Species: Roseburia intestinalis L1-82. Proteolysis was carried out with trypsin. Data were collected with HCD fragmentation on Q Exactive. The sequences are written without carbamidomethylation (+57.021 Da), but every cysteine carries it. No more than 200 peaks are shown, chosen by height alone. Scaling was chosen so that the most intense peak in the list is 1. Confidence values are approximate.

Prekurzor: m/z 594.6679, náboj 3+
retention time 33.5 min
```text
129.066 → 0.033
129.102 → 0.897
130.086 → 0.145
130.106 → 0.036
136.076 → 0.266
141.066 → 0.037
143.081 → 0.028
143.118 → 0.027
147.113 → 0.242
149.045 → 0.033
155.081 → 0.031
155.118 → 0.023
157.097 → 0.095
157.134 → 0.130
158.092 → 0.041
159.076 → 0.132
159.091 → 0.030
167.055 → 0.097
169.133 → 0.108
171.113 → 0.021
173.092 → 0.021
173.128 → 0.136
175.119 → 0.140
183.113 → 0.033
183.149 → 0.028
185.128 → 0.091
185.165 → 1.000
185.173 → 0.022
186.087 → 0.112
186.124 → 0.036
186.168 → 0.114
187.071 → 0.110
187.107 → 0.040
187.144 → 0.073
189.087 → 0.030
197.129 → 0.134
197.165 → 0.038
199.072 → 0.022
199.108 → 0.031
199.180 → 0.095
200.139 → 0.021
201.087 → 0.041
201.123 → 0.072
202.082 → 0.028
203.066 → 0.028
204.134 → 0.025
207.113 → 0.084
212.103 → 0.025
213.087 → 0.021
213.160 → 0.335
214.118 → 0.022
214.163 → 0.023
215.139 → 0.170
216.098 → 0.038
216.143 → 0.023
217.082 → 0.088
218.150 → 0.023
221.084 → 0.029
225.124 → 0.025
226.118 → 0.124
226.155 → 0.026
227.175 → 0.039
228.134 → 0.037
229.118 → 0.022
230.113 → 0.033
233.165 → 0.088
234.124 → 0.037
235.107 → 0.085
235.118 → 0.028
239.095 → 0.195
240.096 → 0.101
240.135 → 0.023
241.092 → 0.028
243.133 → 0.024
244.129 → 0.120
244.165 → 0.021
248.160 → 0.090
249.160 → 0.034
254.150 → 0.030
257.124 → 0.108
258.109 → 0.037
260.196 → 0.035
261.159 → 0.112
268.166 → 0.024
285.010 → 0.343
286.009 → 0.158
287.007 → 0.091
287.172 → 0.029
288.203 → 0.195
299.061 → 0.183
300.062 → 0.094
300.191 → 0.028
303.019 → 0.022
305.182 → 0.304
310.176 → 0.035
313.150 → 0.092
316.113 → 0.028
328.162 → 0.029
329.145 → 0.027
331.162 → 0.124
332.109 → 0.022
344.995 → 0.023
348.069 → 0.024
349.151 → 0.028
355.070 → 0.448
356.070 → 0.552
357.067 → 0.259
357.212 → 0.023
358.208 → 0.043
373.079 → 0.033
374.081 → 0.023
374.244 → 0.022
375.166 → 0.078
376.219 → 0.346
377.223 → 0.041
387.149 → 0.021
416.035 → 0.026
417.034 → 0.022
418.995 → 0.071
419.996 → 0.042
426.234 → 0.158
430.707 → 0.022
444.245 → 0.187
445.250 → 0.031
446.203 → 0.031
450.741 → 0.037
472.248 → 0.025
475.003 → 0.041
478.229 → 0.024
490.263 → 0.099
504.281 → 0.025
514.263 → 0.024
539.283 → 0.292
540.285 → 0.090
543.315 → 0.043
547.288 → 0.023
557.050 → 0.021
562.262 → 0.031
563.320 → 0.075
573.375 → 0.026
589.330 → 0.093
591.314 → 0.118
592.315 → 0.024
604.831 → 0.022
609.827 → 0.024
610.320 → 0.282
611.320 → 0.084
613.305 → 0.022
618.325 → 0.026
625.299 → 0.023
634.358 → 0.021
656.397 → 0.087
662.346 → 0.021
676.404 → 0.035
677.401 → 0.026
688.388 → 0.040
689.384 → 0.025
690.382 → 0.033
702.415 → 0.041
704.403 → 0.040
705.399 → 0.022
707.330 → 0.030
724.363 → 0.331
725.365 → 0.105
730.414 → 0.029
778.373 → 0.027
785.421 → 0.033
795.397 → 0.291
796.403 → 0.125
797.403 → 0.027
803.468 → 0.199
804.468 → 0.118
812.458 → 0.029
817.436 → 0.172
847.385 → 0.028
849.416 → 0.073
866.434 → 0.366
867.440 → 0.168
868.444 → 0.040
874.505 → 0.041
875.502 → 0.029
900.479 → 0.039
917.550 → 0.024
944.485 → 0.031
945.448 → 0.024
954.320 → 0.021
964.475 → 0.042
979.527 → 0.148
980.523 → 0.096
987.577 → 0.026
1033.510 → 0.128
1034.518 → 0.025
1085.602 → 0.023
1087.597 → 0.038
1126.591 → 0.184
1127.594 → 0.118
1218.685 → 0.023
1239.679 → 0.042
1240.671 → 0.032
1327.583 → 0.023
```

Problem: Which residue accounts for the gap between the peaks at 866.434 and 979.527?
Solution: The gap equals 113.093 and corresponds to leucine or isoleucine (L/I), which has a residue mass of 113.084.

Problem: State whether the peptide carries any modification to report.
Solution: No.

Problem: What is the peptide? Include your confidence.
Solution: LVSDKLFIAANAYAGTK 0.99

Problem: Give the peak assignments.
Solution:
- y1-18, 129.102
- y1-17, 130.086
- y1-18 13C, 130.106
- Imm-Y, 136.076
- y1, 147.113
- a2, 185.165
- internal-AGT-18, 212.103
- b2, 213.160
- b2 13C, 214.163
- internal-AGT, 230.113
- y2, 248.160
- internal-AAN, 257.124
- y3-18, 287.172
- b3, 300.191
- y3, 305.182
- internal-SDK-18, 313.150
- internal-AANA, 328.162
- internal-SDK, 331.162
- internal-NAY, 349.151
- internal-DKL, 357.212
- y4-18, 358.208
- internal-LFI, 374.244
- y4, 376.219
- y4 13C, 377.223
- internal-SDKL, 444.245
- internal-SDKL 13C, 445.250
- y10(2+), 490.263
- internal-DKLF, 504.281
- y5, 539.283
- y5 13C, 540.285
- b5, 543.315
- y6, 610.320
- y6 13C, 611.320
- b6, 656.397
- y7-17, 707.330
- y7, 724.363
- y7 13C, 725.365
- y8-17, 778.373
- y15(2+), 785.421
- y8, 795.397
- y8 13C, 796.403
- y8 13C2, 797.403
- b7, 803.468
- b7 13C, 804.468
- y9-17, 849.416
- y9, 866.434
- y9 13C, 867.440
- y9 13C2, 868.444
- y10, 979.527
- y10 13C, 980.523
- y11, 1126.591
- y11 13C, 1127.594
- y12, 1239.679
- y12 13C, 1240.671

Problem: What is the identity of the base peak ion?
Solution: m/z 185.165 is labelled a2, which refers to the first 2 residues (LV), charge 1+, minus CO.

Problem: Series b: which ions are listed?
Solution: b2, b3, b5, b6 and b7.

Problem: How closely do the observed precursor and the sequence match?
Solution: From the calculated m/z, 594.6647, an error of +5.3 ppm follows.

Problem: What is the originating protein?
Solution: UDP-N-acetylglucosamine 4,6-dehydratase (pseB, C7GBG7), residues 142 to 158.